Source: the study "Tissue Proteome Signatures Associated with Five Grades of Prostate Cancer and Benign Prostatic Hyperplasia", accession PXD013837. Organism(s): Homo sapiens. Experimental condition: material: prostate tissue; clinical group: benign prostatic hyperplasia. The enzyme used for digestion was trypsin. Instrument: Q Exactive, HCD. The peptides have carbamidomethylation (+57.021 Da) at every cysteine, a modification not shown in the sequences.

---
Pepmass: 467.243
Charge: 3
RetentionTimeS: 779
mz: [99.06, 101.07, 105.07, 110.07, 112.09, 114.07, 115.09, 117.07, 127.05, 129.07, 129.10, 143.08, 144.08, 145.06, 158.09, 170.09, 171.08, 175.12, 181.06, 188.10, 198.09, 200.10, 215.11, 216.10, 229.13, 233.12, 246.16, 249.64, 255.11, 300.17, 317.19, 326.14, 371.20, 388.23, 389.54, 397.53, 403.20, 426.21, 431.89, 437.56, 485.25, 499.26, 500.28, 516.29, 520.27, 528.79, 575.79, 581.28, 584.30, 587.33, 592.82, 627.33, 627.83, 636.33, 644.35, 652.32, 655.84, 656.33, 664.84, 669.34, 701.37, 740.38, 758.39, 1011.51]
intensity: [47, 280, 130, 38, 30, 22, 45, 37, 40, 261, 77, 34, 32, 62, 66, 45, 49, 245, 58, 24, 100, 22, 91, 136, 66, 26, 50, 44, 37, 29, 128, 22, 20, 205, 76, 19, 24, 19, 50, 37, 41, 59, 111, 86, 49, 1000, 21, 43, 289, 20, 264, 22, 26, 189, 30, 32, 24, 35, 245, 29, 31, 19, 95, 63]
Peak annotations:
y1 +R 175.12
y2 +A 246.16
y3 +A 317.19
y4 +A 388.23
y5 +Q 516.29
y6 +A 587.33
y7 +G 644.35
y8 +G 701.37
y9 +G 758.39
y11(2+) +GR[+28.0313] 500.28
y12(2+) +G 528.79
y13(2+) +Q 592.82
y14(2+) +S 636.33
y15(2+) +G 664.84
b2 +AG 129.07
b3 +S 216.10
y1-NH3 158.09
y2-NH3 229.13
y3-NH3 300.17
y4-NH3 371.20
y5-NH3 499.26
y7-NH3 627.33
y12-NH3(2+) 520.27
y13-NH3(2+) 584.30
y14-NH3(2+) 627.83
y15-H2O(2+) 655.84
y15-NH3(2+) 656.33
b3-H2O 198.09
b4-H2O 326.14
a2 101.07
a3 188.10
int(AA-CO) 115.09
int(GS-CO) 117.07
int(GS-H2O) 127.05
int(AA) 143.08
int(GS) 145.06
int(AQ) 200.10
immonium R-NH3 112.09
Suggested sequence: AGSQGGR[+28.0313]GGGAQAAAR (high, 90%)
Molecular formula: C54H94N24O20; Theoretical neutral mass: 1398.7076 Da; Matched intensity: 79%; Protein: THO complex subunit 4 (ALYREF, Q86V81); Location: 32-47; Measured neutral mass: 1398.707 Da